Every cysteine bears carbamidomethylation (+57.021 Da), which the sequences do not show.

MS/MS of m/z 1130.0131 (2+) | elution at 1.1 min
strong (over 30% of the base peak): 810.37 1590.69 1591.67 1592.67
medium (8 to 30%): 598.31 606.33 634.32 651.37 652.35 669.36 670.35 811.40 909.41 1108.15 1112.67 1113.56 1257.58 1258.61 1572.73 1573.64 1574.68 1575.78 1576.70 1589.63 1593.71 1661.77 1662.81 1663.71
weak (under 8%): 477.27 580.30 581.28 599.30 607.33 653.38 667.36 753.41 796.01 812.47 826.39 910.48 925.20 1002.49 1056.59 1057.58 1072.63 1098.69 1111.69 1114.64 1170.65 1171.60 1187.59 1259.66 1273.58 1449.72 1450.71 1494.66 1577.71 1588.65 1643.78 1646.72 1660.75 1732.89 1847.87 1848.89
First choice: TPDVNAAP(+15.99)GYSNFVGFETNSR
Confidence: favoured, 70%
Fragment ions:
m/z 477.27: y4
m/z 606.33: y5
m/z 753.41: y6
m/z 810.37: y7
m/z 909.41: y8
m/z 1056.59: y9
m/z 1170.65: y10
m/z 1257.58: y11
m/z 1590.69: y14
m/z 796.01: y14++
m/z 1661.77: y15
m/z 1732.89: y16
m/z 598.31: b6
m/z 669.36: b7
m/z 1002.49: b10
m/z 1449.72: b14
m/z 1572.73: y14-H2O
m/z 1573.64: y14-NH3
m/z 1643.78: y15-H2O
m/z 580.30: b6-H2O
m/z 581.28: b6-NH3
m/z 651.37: b7-H2O
m/z 599.30: b6 isotope
m/z 670.35: b7 isotope
m/z 910.48: y8 isotope
m/z 1258.61: y11 isotope
m/z 1450.71: b14 isotope
m/z 1591.67: y14 isotope
m/z 1662.81: y15 isotope

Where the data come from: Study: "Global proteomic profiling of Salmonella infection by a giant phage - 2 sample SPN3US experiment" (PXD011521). The enzyme used for digestion was trypsin. Mass spectrometer used: LTQ Orbitrap Velos. Fragment tolerance: 0.5 m/z.